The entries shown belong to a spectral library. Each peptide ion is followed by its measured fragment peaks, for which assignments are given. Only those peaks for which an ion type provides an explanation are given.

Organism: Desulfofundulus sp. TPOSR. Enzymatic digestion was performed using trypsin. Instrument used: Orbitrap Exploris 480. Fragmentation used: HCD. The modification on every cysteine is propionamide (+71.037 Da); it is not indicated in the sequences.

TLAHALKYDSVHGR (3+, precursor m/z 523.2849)
110.072:15 imm(H)
136.076:100 imm(Y)
175.120:35 y1
187.145:56 a2
215.140:20 b2
280.143:12 internal AHA
369.200:21 y3
428.228:22 y11+++
451.908:19 y12+++
452.239:20 y12+++ M+1
481.246:13 y8++
494.274:9 b5
517.609:10 precursor-NH3+++
555.299:19 y5
573.308:21 y10++
641.839:21 y11++
670.330:18 y6
677.358:42 y12++
833.392:23 y7
961.492:9 y8
Confidence: 0.99

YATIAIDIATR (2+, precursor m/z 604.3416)
136.076:55 imm(Y)
157.110:10 y1-H2O
175.121:26 y1
207.115:16 a2
235.110:25 b2
318.146:20 b3-H2O
336.158:13 b3
460.289:22 y4
575.323:30 y5
688.409:40 y6
759.440:100 y7
872.537:41 y8
973.586:27 y9
1044.607:17 y10
Confidence: 0.99

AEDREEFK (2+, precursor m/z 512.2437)
101.108:3 imm(K)
102.055:5 imm(E)
112.088:4 imm(R-NH3)
120.081:30 imm(F)
129.103:49 y1-H2O
130.087:28 y1-NH3
147.114:41 y1
173.093:15 a2
201.088:9 b2
276.172:5 y2-H2O
294.183:44 y2
354.688:7 y5++
365.656:3 b6++
405.213:5 y3-H2O
412.203:25 y6++
423.223:3 y3
468.211:5 y7-NH3++
472.216:6 b4
476.722:6 y7++
573.266:5 a5
601.263:11 b5
702.306:22 a6
708.366:3 y5
730.303:100 b6
806.366:7 y6-NH3
823.403:16 y6
849.373:20 a7
877.372:49 b7
Confidence: 0.99

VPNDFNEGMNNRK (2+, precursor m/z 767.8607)
129.103:1 y1-H2O
169.134:8 a2
184.109:1 internal PN-CO
197.129:6 b2
212.104:7 internal PN
230.079:1 internal ND
311.173:2 b3
327.131:13 internal PND
417.259:2 y3
426.200:7 b4
474.200:5 internal PNDF
531.303:5 y4
545.276:3 a5
555.265:5 y9++
573.271:3 b5
612.776:3 y10++
662.344:2 y5
669.800:12 y11++
687.310:2 b6
694.810:2 b12++
695.307:2 b12++ M+1
702.334:2 y6-NH3
709.320:5 y12-H2O++
709.812:23 y12-NH3++
717.285:2 internal PNDFNE
718.326:100 y12++
719.362:19 y6
758.853:6 precursor-H2O++
759.347:18 precursor-NH3++
816.356:3 b7
830.393:1 y7-H2O
848.410:10 y7
945.424:2 y8-NH3
962.453:20 y8
1092.490:2 y9-NH3
1109.522:16 y9
1207.527:2 y10-NH3
1224.549:11 y10
1321.575:4 y11-NH3
1338.591:18 y11
1435.658:4 y12
Confidence: 0.99